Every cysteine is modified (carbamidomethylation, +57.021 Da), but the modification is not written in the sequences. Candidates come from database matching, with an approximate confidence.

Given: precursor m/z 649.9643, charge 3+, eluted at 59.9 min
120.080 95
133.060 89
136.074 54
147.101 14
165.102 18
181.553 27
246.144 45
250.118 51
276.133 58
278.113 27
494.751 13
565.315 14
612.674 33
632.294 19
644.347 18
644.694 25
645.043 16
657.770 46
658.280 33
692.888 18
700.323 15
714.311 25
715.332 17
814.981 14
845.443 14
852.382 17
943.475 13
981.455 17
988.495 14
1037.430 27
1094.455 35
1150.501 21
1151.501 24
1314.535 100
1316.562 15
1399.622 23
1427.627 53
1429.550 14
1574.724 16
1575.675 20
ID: NYNAGDRSTDYGIFQIN [highly likely, 90%]
PTMs: none | Molecular formula: C84H122N24O30 | Theoretical neutral mass: 1946.8759 Da | Share of listed intensity explained: 58% | Cleavages seen: 6 of 16 | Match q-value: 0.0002 | Neutral mass: 1946.871 Da | Stretches of unproven order: N1-Y2, N3-D10, Y11-G12, F14-Q15
Peak identities: immonium F (120.080); y1 (133.060); immonium Y (136.074); y2 (246.144); a2 (250.118); FQ internal (276.133); b2 (278.113); b12^2+ (657.770); b13^2+ (714.311); b10 (1094.455); b12 (1314.535); a13 (1399.622); b13 (1427.627)

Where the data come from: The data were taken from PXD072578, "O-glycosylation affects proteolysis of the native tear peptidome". The sample originates from Homo sapiens. Sample details: material: tear fluid; extract: endogenous peptides (10 kDa filtrate). Protease: none. Measured on Orbitrap Eclipse (HCD).